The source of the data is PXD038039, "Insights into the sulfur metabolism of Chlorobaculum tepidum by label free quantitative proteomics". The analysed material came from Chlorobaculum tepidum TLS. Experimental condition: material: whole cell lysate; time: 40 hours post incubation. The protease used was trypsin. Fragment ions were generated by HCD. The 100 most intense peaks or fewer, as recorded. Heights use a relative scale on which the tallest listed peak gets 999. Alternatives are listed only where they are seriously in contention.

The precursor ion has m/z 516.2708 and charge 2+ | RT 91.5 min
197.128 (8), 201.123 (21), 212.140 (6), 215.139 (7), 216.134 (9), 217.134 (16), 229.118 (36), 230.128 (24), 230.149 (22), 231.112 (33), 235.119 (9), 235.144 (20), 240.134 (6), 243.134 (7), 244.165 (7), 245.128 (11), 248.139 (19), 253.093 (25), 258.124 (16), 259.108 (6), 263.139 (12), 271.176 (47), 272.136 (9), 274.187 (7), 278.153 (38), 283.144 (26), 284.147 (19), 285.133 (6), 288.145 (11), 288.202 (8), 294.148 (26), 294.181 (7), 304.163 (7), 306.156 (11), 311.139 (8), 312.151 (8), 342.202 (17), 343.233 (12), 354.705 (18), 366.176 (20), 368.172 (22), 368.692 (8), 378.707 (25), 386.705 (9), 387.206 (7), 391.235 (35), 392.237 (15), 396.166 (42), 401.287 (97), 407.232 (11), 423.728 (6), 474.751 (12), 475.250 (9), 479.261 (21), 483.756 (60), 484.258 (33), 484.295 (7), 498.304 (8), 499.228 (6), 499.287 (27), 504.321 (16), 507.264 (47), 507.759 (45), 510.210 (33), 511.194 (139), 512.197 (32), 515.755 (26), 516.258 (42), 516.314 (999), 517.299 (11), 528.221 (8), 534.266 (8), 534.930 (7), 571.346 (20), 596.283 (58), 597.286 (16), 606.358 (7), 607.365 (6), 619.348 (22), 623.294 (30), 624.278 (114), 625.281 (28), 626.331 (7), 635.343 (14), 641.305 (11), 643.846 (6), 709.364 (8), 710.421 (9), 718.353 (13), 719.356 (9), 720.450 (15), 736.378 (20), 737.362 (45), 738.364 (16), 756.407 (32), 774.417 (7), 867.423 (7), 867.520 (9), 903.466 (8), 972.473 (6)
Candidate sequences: {"QFHDILMK": "almost certain, 99%"}
PTMs: none; Share of listed intensity explained: 33%; Bonds covered: 5 of 7; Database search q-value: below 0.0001; Protein: Bacteriochlorophyll a protein (fmoA, Q46393); Residues: 144-151; Organism: Chlorobaculum tepidum; Precursor neutral mass: 1030.527 Da; Order taken from the database: Q1-F2, M7-K8
Labelled peaks:
m/z 201.123: internal DI-CO
m/z 229.118: internal DI
m/z 248.139: a2
m/z 253.093: internal HD
m/z 258.124: b2-H2O
m/z 259.108: b2-NH3
m/z 278.153: y2
m/z 285.133: internal FH
m/z 312.151: b5-H2O 2+
m/z 342.202: internal DIL
m/z 366.176: internal HDI
m/z 368.692: b6-H2O 2+
m/z 378.707: y6 2+
m/z 391.235: y3
m/z 392.237: y3 iso1
m/z 396.166: b3-NH3
m/z 479.261: internal HDIL
m/z 504.321: y4
m/z 507.264: precursor-H2O 2+
m/z 507.759: precursor-NH3 2+
m/z 510.210: b4-H2O
m/z 511.194: b4-NH3
m/z 512.197: b4-NH3 iso1
m/z 528.221: b4
m/z 619.348: y5
m/z 623.294: b5-H2O
m/z 624.278: b5-NH3
m/z 625.281: b5-NH3 iso1
m/z 641.305: b5
m/z 736.378: b6-H2O
m/z 737.362: b6-NH3
m/z 738.364: b6-NH3 iso1
m/z 756.407: y6
m/z 867.423: b7-H2O